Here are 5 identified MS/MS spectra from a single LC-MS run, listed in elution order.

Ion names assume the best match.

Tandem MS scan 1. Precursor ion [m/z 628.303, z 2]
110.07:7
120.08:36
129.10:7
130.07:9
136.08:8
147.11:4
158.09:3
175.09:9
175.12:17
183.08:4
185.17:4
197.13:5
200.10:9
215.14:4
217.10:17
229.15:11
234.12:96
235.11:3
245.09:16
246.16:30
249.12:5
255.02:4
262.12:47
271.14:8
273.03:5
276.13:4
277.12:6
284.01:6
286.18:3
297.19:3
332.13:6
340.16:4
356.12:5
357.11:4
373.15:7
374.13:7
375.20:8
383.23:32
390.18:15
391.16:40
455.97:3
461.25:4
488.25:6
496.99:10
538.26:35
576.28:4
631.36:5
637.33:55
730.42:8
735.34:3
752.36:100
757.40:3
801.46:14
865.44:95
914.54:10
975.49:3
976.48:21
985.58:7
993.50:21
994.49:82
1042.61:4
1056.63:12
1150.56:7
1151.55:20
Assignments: 175.12 y1, 246.16 y2, 375.20 y3, 538.26 y4, 637.33 y5, 752.36 y6, 865.44 y7, 994.49 y8, 262.12 b2, 391.16 b3, 158.09 y1-17, 735.34 y6-17, 976.48 y8-18, 245.09 b2-17, 373.15 b3-18, 374.13 b3-17, 234.12 a2, 249.12 int(FQ[Deamidated]-28), 277.12 int(FQ[Deamidated]), 120.08 imm F, 136.08 imm Y
Assignment: NFQ[Deamidated]IDVYEAR (confidence 0.98)

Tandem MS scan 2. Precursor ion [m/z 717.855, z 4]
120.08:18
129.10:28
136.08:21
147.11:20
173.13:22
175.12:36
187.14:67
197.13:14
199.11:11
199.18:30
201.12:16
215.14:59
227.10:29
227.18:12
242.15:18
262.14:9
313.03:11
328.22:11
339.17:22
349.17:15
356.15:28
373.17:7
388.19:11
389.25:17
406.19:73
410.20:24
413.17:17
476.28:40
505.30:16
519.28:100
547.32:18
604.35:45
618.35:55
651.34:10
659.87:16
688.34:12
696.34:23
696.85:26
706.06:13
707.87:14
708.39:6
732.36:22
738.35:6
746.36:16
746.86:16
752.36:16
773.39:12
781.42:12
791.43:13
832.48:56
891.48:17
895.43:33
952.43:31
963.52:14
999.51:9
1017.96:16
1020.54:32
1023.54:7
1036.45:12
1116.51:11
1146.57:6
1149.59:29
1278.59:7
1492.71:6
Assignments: 147.11 y1, 262.14 y2, 349.17 y3, 406.19 y4, 519.28 y5, 618.35 y6, 832.48 y8, 963.52 y9, 1020.54 y10, 1149.59 y11, 688.34 y13^2, 129.10 y1-18, 388.19 y4-18, 356.15 int(PEE), 373.17 int(LGSD), 413.17 int(PEEG), 120.08 imm F
Assignment: [Acetyl]-MHFNHRLLKC[Carbamidomethyl]NPEEGMITVLGSDK (confidence 0.90)

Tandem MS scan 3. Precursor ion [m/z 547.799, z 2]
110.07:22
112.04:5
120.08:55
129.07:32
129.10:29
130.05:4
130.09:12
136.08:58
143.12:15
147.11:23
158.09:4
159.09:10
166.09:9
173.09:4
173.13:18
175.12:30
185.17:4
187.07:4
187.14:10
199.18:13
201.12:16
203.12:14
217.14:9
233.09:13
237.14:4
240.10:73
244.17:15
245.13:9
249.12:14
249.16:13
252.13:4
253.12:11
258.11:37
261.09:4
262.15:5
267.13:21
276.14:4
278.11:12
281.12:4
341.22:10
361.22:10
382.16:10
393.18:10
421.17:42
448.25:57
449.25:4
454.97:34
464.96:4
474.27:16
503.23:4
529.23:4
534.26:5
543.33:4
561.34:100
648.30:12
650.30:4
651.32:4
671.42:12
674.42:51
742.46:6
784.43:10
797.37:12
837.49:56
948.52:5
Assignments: 175.12 y1, 262.15 y2, 361.22 y3, 448.25 y4, 561.34 y5, 674.42 y6, 837.49 y7, 130.05 b1, 258.11 b2, 421.17 b3, 534.26 b4, 158.09 y1-17, 245.13 y2-17, 543.33 y5-18, 948.52 y8-17, 474.27 y8-18^2, 240.10 b2-18, 393.18 a3, 173.13 int(LS-28), 201.12 int(LS), 136.08 imm Y
Assignment: [Acetyl]-SQYILSVSR (confidence 0.99)

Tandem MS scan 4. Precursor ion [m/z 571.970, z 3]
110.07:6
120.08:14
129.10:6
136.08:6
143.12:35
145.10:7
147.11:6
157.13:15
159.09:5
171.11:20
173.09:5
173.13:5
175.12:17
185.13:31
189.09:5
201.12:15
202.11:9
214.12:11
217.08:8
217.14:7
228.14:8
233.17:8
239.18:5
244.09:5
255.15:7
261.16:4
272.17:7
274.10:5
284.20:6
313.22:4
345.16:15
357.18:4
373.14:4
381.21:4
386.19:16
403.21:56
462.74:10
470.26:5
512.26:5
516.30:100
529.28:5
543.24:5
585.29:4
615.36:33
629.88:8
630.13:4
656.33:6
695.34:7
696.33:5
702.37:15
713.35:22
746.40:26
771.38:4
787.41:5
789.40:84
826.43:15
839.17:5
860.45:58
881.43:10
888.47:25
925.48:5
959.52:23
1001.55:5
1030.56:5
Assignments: 175.12 y1, 403.21 y3, 202.11 y3^2, 516.30 y4, 702.37 y6, 789.40 y7, 888.47 y8, 1001.55 y9, 171.11 b2, 228.14 b3, 470.26 b5, 585.29 b6, 713.35 b7, 826.43 b8, 386.19 y3-17, 771.38 y7-18, 695.34 b7-18, 143.12 a2, 189.09 int(SQ[Deamidated]-28), 217.08 int(SQ[Deamidated]), 244.09 int(DQ), 274.10 int(SQ[Deamidated]G), 357.18 int(DQI), 373.14 int(EDQ)
Assignment: AVGLEDQIVSQ[Deamidated]GIPMR (confidence 0.99)

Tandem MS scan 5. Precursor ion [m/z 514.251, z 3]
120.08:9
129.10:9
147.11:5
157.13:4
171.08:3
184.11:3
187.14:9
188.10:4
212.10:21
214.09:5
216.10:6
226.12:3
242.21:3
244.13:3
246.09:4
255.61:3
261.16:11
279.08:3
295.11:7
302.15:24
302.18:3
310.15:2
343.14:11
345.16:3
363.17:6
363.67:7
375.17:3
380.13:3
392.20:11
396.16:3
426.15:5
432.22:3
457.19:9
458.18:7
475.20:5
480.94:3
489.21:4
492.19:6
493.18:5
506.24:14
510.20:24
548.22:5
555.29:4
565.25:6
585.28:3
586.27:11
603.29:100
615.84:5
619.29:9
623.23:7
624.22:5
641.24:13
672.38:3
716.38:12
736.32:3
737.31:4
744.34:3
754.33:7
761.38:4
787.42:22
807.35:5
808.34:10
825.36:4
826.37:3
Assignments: 147.11 y1, 261.16 y2, 506.24 y4, 603.29 y5, 302.15 y5^2, 716.38 y6, 787.42 y7, 216.10 b2, 363.17 b3, 510.20 b4, 641.24 b5, 754.33 b6, 129.10 y1-18, 244.13 y2-17, 375.17 y3-17, 489.21 y4-17, 586.27 y5-17, 345.16 b3-18, 492.19 b4-18, 493.18 b4-17, 623.23 b5-18, 624.22 b5-17, 736.32 b6-18, 807.35 b7-18, 808.34 b7-17, 188.10 a2, 184.11 int(PN-28), 212.10 int(PN), 246.09 int(NM), 279.08 int(M[Oxidation]M), 295.11 int(FM[Oxidation]), 343.14 int(PNM), 396.16 int(TFM[Oxidation]), 426.15 int(FM[Oxidation]M), 457.19 int(PNMN), 120.08 imm F
Assignment: NTFM[Oxidation]MIALPNMNK (confidence 0.99)

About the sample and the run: Source species: Homo sapiens. The digesting enzyme was trypsin. Fragmentation technique: HCD.